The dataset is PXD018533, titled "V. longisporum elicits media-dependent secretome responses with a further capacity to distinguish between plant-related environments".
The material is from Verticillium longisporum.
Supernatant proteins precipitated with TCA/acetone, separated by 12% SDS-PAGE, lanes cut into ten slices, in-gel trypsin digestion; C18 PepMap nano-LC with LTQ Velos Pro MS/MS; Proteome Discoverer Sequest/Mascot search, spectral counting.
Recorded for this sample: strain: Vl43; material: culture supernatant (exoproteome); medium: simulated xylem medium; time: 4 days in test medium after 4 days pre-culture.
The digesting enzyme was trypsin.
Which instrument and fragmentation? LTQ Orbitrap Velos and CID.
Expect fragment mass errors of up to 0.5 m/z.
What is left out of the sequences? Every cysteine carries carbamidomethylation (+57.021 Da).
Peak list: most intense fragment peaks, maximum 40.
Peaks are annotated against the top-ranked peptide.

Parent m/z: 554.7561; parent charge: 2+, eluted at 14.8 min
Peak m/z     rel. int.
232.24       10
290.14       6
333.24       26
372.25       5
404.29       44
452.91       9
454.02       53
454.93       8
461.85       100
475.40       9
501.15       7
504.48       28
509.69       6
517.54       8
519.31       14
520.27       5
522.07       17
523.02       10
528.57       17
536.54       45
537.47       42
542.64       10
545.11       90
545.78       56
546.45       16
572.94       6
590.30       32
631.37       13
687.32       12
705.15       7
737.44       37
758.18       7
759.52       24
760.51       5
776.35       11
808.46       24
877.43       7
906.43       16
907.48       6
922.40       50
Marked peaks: y2+ = 232.24, y3+ = 333.24, b4+ = 372.25, y4+ = 404.29, y9-H2O++ = 452.91, y9++ = 461.85, y5+ = 475.40, b5-H2O+ = 501.15, b5+ = 519.31, b5+ iso1 = 520.27, precursor-H2O++ = 545.78, y6+ = 590.30, b7-H2O+ = 687.32, y7+ = 737.44, b8+ = 776.35, y8+ = 808.46, b9+ = 877.43, a10+ = 906.43, y9+ = 922.40
Sequence: SVNAM(+15.99)DAATGR
Assignment confidence: 0.99
Other contenders: none
Mods: oxidation on M5
Elemental formula: C42H73N15O18S
Precursor mass error: -0.2 ppm
Matched intensity: 53%
Order taken from the database: S1-V2, G10-R11